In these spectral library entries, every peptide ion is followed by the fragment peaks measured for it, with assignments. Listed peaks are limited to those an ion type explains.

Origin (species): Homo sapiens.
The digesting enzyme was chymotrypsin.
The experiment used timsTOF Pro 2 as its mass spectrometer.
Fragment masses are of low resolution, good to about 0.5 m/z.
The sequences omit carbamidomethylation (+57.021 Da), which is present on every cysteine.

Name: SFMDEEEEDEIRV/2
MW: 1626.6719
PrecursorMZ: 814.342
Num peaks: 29
207.1 27 a2
235.1 25 b2
274.2 43 y2
366.2 17 b3
387.3 11 y3
463.2 18 b4-H2O
481.2 37 b4
516.3 34 y4
592.2 22 b5-H2O
610.2 35 b5
631.4 70 y5
632.4 12 y5+i
697.3 100 y11(2+)
721.3 19 b6-H2O
739.3 22 b6
755.8 23 b12(2+)
760.4 47 y6
761.4 16 y6+i
805.3 20 precursor-H2O(2+)
889.4 91 y7
890.4 31 y7+i
1018.5 52 y8
1019.5 22 y8+i
1147.5 26 y9
1148.5 20 y9+i
1262.5 35 y10
1263.5 24 y10+i
1393.5 17 y11
1394.5 15 y11+i
Match confidence: almost certain

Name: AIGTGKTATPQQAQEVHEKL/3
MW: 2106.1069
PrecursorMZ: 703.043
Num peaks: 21
526.3 33 y4
577.8 20 b12(2+)
613.4 14 b13(2+)
625.4 22 y5
641.7 26 y18(3+)
653.9 67 y11(2+)
697.4 42 precursor-H2O(3+)
700.4 19 b8
741.9 14 b15(2+)
754.4 28 y6
783.4 24 b9-H2O
801.5 74 b9
802.5 35 b9+i
882.5 37 y7
883.0 17 y16(2+)
934.0 15 y17(2+)
953.5 68 y8
962.5 100 y18(2+)
1026.5 21 b11
1081.5 25 y9
1082.6 15 y9+i
Match confidence: almost certain

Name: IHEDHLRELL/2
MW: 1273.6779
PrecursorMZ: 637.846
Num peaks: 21
234.2 7 b2-NH3
251.2 12 b2
380.2 7 b3
451.3 3 b7(2+)
495.2 8 b4
513.3 4 y4-NH3
515.8 16 b8(2+)
530.4 5 y4
572.3 19 b9(2+) or y9-H2O(2+)
581.3 100 y9(2+)
628.9 14 precursor-H2O(2+)
632.3 6 b5
643.4 14 y5
644.4 7 y5+i
745.4 7 b6
780.5 28 y6
781.5 4 y6+i
895.5 12 y7
1006.5 3 y8-H2O
1024.5 52 y8
1025.5 19 y8+i
Match confidence: almost certain

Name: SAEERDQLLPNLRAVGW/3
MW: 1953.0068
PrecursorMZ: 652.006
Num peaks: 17
262.2 4 y2
456.8 73 y8(2+)
465.2 17 b8(2+)
508.3 10 b13(3+)
521.8 11 b9(2+)
815.5 10 y7
816.4 29 b7
817.4 15 b7+i
847.0 10 b15(2+)
875.5 5 b16(2+)
898.5 6 y15(2+)
912.5 100 y8
913.5 55 y8+i
929.4 50 b8
930.4 13 b8+i
1042.5 24 b9
1043.5 10 b9+i
Match confidence: almost certain